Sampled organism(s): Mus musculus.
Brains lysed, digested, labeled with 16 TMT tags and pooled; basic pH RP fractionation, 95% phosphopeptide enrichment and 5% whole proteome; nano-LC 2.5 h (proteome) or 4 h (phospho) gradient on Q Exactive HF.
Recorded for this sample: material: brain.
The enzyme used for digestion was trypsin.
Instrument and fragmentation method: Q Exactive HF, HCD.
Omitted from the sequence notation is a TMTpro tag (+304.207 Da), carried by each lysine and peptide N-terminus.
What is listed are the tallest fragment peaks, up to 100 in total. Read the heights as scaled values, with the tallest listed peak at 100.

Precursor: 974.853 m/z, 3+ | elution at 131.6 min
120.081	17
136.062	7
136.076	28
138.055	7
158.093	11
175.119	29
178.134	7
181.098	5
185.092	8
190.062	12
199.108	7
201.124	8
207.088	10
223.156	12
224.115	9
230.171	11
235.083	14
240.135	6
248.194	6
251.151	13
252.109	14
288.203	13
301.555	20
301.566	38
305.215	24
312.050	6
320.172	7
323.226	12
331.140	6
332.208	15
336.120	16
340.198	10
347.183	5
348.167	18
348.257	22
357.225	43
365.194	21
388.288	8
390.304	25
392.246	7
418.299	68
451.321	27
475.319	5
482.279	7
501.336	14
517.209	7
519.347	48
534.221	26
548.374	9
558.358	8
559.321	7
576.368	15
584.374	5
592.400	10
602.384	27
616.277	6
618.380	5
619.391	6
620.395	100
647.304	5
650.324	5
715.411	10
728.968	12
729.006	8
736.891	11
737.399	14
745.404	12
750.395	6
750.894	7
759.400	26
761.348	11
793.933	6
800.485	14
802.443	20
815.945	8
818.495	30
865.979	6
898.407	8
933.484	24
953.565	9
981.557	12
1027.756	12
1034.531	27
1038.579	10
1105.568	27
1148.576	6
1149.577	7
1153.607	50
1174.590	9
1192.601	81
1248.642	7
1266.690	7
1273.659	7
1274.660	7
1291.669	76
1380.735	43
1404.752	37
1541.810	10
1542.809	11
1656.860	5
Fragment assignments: no assignments
Peptide candidates: unidentified
Measured neutral mass: 2921.537 Da